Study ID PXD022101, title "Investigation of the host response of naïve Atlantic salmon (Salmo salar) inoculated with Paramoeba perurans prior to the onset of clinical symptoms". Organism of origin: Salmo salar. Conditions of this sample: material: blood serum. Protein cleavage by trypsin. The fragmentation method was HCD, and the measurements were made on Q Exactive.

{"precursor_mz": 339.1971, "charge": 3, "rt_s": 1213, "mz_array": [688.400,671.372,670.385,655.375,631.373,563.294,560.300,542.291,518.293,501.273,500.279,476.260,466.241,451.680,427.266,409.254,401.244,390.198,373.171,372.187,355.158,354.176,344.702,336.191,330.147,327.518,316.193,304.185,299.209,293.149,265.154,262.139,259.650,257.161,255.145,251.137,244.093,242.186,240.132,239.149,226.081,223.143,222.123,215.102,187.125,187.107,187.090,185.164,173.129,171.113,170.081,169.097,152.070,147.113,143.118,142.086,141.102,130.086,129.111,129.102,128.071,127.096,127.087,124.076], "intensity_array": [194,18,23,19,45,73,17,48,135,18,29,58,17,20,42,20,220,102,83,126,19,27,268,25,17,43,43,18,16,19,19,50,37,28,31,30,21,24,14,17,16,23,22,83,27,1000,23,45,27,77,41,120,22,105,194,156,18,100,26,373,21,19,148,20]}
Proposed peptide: DVLGLKQDK [99%]
Modified residues: none
Calculated mass: 1014.5710 Da
Error: -1.5 ppm
Intensity explained: 74%
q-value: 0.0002
Observed mass: 1014.569 Da
Residues the ladder does not order: D1-V2
Identified fragments:
ion	m/z
y1-H2O	129.102
y1-NH3	130.086
internal-LG-CO	143.118
y1	147.113
internal-LG	171.113
y3-NH3^2	187.090
a2	187.107
b2	215.102
internal-LK	242.186
internal-QD	244.093
y4-NH3^2	251.137
internal-KQ	257.161
y4^2	259.650
y2	262.139
internal-GLK	299.209
y5^2	316.193
y6-NH3^2	336.191
y6^2	344.702
y3-H2O	372.187
y3-NH3	373.171
y3	390.198
y7^2	401.244
internal-GLKQ	427.266
y4-H2O	500.279
y4	518.293
y5	631.373
y6-H2O	670.385
y6-NH3	671.372
y6	688.400